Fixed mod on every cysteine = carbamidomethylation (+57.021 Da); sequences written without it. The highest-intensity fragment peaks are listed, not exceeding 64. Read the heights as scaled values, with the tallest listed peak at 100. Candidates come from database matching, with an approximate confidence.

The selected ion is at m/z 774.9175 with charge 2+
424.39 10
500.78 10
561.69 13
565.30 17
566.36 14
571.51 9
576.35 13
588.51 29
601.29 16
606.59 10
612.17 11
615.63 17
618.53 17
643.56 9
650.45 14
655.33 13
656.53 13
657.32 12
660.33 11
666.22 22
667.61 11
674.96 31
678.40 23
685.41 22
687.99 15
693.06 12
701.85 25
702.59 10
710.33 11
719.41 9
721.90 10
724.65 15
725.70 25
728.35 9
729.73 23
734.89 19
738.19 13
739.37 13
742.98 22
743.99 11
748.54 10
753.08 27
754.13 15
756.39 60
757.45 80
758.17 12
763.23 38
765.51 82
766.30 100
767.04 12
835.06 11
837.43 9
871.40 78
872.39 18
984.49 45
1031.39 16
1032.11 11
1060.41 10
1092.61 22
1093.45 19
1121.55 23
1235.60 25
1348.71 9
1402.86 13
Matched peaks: y7 = 685.41; y8 +W = 871.40; y9 +I = 984.49; y10 +H = 1121.55; y11 +N = 1235.60; y11²⁺ = 618.53; y12 +I = 1348.71; y12²⁺ = 674.96; b5 = 565.30; b6 +I = 678.40; b10 = 1092.61; b6-H2O = 660.33; a6 = 650.45; parent-H2O²⁺ = 766.30; y8 13C = 872.39; b10 13C = 1093.45
Possible identities:
- TVINHIWNGGPNVK [99%]
Error: -0.3 ppm
Backbone bonds with an ion: 7 of 13
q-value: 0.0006
From protein: Cytochrome b561 and DOMON domain-containing protein (KP509_05G084200, A0A8T2V0B1)
Location: 157-170
Neutral mass: 1547.820 Da
Order not shown by the fragments: T1-V2, N8-G10, P11-K14

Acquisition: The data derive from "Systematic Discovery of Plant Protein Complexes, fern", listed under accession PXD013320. Sample origin: Ceratopteris richardii. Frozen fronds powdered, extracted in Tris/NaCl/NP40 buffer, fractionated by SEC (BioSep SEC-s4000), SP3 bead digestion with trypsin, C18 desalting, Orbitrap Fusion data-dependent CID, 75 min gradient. Sample details: run type: fraction series; material: frond extract; extract: native extract, size exclusion chromatography. Proteolysis was carried out with trypsin. Instrument used: Orbitrap Fusion. Fragment tolerance: 0.5 m/z.